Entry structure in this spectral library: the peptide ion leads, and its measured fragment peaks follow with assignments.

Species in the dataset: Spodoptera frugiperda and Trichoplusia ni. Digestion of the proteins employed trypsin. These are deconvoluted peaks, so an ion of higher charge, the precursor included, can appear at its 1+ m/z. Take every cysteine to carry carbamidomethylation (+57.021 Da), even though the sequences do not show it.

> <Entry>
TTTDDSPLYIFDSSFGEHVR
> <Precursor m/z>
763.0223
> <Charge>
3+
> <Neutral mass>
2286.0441
mass/charge    abundance      Annotation
--------------------------------------------
120.081        7              immonium F
130.087        20
133.086        5
135.052        1
136.076        14             immonium Y
157.097        11
159.077        1
171.077        1
175.107        19             a2
183.149        3              internal PL-CO
185.093        11             b2-H2O
186.094        1              b2-H2O isotope
188.894        1
189.087        1              internal TD-CO
203.104        12             b2
211.145        9              internal PL
217.081        1              internal TD
228.170        1
229.118        2
233.164        1
245.077        2
249.159        6              internal LY-CO
275.355        1
277.154        2              internal LY
286.140        5              b3-H2O
298.176        2              internal SPL
300.120        2              internal DSP
304.461        1
332.111        5              internal TDD
374.210        12             internal PLY
388.163        1
407.314        1
411.248        6              y3
413.203        2              internal DSPL
419.143        2              internal TDDS
459.295        2
459.729        2              y8++
461.241        2              internal SPLY
498.185        2
502.180        1
516.196        3              b5-H2O
540.293        2              y4
569.314        2
576.268        2
585.219        2
590.768        2              y10++
591.283        2
597.311        15             y5
629.287        2
630.274        1
728.850        2              y12++
729.340        2              y19+++
744.377        9              y6
774.341        2
795.353        8
814.383        2              y7-NH3
831.407        19             y7
877.435        2              y15++
878.431        2
918.447        44             y8
958.416        7
976.425        2              b9-H2O
994.428        2              b9
1015.454       2              y9-H2O
1033.474       43             y9
1162.528       2              y10-H2O
1180.539       100            y10
1293.628       55             y11
1456.683       29             y12
1458.671       3
1524.827       21
1666.830       22             y14
1732.664       2
END
Confidence: secure